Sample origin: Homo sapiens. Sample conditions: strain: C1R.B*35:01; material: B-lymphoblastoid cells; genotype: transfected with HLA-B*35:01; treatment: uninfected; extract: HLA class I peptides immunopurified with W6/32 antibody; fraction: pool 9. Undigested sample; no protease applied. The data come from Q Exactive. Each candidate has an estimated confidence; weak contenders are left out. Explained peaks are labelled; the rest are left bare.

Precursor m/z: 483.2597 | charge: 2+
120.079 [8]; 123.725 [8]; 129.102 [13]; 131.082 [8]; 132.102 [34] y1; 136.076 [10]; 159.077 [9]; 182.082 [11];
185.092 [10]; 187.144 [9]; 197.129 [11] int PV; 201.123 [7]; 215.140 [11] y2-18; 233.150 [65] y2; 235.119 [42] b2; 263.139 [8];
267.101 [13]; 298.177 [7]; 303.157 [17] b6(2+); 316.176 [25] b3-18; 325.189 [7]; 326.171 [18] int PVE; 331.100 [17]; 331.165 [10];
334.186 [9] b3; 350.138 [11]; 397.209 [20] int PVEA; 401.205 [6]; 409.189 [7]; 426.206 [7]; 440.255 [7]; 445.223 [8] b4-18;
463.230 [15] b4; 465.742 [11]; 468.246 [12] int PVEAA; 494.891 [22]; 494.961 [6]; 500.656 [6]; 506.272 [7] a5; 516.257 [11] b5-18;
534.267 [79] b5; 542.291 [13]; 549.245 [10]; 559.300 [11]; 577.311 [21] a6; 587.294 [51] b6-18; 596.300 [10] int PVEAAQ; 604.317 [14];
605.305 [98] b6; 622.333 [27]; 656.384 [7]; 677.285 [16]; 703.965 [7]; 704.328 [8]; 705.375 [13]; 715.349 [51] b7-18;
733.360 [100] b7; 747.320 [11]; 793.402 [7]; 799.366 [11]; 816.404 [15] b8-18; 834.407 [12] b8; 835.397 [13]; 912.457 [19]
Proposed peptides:
1. HPVEAAQTL 99%
Monoisotopic mass: 964.4978 Da; Precursor mass error: +7.3 ppm; Cleavages seen: 7 of 8; Source protein: PR domain zinc finger protein 10 (PRDM10, Q9NQV6); Position in protein: 72-80; Taxon: Homo sapiens; Neutral mass: 964.505 Da; Residues the ladder does not order: H1-P2